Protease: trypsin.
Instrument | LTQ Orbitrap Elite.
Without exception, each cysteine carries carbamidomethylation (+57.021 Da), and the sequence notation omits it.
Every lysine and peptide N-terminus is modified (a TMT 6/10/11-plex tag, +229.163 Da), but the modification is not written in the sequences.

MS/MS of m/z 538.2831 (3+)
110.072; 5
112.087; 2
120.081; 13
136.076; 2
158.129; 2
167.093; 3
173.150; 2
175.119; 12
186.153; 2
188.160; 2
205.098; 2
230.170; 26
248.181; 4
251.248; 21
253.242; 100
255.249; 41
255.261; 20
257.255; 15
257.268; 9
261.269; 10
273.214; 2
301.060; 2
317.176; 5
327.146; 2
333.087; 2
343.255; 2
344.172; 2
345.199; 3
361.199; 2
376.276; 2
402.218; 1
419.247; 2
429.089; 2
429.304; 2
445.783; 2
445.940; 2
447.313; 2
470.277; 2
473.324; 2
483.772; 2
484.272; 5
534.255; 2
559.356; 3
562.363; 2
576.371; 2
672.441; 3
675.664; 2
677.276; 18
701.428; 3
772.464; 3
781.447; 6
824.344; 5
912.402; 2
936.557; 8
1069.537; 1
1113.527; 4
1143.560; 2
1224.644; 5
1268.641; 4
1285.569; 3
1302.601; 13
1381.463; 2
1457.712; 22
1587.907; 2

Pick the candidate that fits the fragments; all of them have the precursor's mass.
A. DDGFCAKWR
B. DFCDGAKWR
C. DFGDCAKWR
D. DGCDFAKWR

Answer: D
Matched b and y ions per candidate: 5 for A, 5 for B, 5 for C and 8 for D.

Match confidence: secure
Peak assignments: y1 +R = 175.119; y2 +W = 361.199; y5 +FAK = 936.557; y8 +GCD = 1268.641; b1 +D = 345.199; b2 +G = 402.218; b4 +CD = 677.276; b5 +F = 824.344; y2-NH3 = 344.172; y3-NH3 = 701.428; y4-NH3 = 772.464; a3 = 534.255; immonium R-NH3 = 112.087; immonium F = 120.081; whole tag = 230.170